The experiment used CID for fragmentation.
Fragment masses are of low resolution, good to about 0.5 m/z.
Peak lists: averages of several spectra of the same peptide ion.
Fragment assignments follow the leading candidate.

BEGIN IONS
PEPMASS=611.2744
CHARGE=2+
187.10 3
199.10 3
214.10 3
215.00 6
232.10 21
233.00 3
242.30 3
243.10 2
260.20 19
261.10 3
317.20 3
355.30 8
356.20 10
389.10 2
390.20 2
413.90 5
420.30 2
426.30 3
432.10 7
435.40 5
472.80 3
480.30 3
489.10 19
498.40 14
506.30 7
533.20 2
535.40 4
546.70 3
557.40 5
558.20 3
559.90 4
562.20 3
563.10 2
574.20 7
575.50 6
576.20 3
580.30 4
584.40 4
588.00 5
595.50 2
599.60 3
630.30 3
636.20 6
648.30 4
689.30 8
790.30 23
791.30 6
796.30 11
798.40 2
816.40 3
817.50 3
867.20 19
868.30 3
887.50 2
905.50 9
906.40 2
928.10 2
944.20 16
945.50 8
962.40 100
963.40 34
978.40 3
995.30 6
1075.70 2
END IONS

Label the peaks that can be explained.
389.10 y3, 574.20 y5, 689.30 y6, 790.30 y7, 905.50 y8, 962.40 y9, 317.20 b3, 432.10 b4, 533.20 b5, 648.30 b6, 630.30 b6-H2O, 232.10 a2, 260.20 y2 or b2, 944.20 b9-H2O or y9-H2O, 945.50 y9-NH3 or b9-NH3, 791.30 y7 iso1, 906.40 y8 iso1, 963.40 y9 iso1

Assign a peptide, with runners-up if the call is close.
C[Carbamidomethyl]VGDTDNAELK 0.99

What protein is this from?
Nucleoporin pom152 (pom152, O94385), residues 289 to 299.

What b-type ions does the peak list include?
b3, b4, b5 and b6.

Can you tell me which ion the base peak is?
Peak at m/z 962.40, assigned y9: the last 9 residues (GDTDNAELK), charge 1+.

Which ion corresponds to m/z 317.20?
Peak at m/z 317.20, assigned b3: the first 3 residues (CVG), charge 1+.